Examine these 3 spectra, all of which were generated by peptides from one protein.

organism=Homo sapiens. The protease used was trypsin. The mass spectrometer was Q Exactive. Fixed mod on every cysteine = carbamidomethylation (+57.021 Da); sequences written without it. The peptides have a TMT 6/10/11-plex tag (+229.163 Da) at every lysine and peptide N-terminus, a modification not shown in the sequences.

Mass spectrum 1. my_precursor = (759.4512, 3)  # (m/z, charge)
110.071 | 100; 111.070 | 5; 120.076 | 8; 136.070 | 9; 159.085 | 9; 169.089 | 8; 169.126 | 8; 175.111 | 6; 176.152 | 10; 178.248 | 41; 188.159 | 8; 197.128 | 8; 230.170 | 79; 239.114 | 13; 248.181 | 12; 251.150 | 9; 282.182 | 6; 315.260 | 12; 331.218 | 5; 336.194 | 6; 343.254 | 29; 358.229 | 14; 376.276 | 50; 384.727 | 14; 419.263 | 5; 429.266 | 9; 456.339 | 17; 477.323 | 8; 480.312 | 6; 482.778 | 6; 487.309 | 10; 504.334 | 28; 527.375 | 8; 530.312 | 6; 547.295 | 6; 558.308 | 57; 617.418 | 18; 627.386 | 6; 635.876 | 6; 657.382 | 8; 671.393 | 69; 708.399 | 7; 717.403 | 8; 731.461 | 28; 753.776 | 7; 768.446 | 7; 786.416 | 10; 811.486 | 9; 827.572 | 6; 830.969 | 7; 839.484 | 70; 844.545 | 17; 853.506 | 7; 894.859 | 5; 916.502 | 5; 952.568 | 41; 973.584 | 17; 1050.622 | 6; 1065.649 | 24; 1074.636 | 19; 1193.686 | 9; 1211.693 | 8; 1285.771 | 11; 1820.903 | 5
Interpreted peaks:
  376.276 y1 +K
  504.334 y2 +Q
  617.418 y3 +L
  731.461 y4 +N
  844.545 y5 +L
  973.584 y6 +E
  1074.636 y7 +T
  1211.693 y8 +H
  358.229 b1 +Q
  429.266 b2 +A
  558.308 b3 +E
  671.393 b4 +L
  768.446 b5 +P
  839.484 b6 +A
  952.568 b7 +I
  1065.649 b8 +L
  487.309 y2-NH3
  1193.686 y8-H2O
  530.312 a3
  811.486 a6
  753.776 prec-NH3 3+
  239.114 internal HT
  251.150 internal LH
  282.182 internal LPA
  110.071 H immonium
  230.170 cleaved tag
Potential peptides: {"QAELPAILHTELNLQK": 0.99}

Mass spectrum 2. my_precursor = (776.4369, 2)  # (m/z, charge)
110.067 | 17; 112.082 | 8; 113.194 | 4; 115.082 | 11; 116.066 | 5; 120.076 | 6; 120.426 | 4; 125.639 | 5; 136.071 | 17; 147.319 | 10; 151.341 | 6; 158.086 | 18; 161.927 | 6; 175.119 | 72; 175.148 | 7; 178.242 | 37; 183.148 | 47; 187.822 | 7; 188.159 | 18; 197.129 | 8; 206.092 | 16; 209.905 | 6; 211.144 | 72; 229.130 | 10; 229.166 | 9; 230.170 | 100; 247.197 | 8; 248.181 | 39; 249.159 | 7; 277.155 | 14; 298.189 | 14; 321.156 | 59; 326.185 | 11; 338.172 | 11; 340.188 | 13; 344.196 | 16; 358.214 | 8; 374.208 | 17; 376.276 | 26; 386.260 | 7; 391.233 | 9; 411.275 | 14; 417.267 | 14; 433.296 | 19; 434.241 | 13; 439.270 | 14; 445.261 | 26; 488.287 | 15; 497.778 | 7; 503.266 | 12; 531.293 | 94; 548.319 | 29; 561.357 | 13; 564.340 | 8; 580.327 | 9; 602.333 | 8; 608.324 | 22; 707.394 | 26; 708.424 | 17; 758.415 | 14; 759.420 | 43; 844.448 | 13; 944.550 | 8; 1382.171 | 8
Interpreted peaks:
  376.276 y1 +K
  433.296 y2 +G
  561.357 y3 +Q
  708.424 y4 +F
  944.550 y6 +VH
  445.261 b2 +NT
  608.324 b3 +Y
  707.394 b4 +V
  844.448 b5 +H
  417.267 a2
  580.327 a3
  230.170 cleaved tag
Potential peptides: {"NTYVHFQGK": 0.99}

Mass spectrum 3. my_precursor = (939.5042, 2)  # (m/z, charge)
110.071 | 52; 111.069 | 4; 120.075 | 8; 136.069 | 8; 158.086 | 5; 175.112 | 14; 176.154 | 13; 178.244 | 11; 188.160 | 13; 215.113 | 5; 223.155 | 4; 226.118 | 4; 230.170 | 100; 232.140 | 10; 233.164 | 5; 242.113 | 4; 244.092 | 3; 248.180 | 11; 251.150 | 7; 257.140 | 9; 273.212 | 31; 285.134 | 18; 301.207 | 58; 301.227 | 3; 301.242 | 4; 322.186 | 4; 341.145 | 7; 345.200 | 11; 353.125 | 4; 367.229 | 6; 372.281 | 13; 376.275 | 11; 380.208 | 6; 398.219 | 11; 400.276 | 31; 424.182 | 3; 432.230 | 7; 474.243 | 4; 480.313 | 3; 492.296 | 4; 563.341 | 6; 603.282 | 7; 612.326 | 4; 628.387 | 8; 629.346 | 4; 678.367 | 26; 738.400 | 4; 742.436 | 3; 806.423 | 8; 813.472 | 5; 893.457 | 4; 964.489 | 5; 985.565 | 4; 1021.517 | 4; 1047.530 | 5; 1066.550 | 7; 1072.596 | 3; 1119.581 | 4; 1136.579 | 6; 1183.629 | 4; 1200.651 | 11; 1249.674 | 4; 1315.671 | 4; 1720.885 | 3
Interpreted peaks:
  232.140 y2 +GR
  492.296 y4 +FL
  629.346 y5 +H
  742.436 y6 +L
  813.472 y7 +A
  985.565 y9 +AT
  1072.596 y10 +S
  1200.651 y11 +Q
  1315.671 y12 +D
  301.207 b1 +A
  400.276 b2 +V
  563.341 b3 +Y
  678.367 b4 +D
  806.423 b5 +Q
  893.457 b6 +S
  964.489 b7 +A
  1136.579 b9 +TA
  1249.674 b10 +L
  215.113 y2-NH3
  612.326 y5-NH3
  1183.629 y11-NH3
  1047.530 b8-H2O
  273.212 a1
  372.281 a2
  223.155 internal LH-CO
  244.092 internal DQ
  251.150 internal LH
  257.140 internal HF-CO
  285.134 internal HF
  322.186 internal ALH
  398.219 internal LHF
  110.071 H immonium
  230.170 cleaved tag
Potential peptides: {"AVYDQSATALHFLGR": 0.99}

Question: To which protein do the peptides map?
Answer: Angiotensinogen (AGT, P01019).

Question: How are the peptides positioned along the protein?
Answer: NTYVHFQGK (270-278), QAELPAILHTELNLQK (389-404), AVYDQSATALHFLGR (454-468).

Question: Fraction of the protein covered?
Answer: Coverage: 40 of 476 residues, 8%.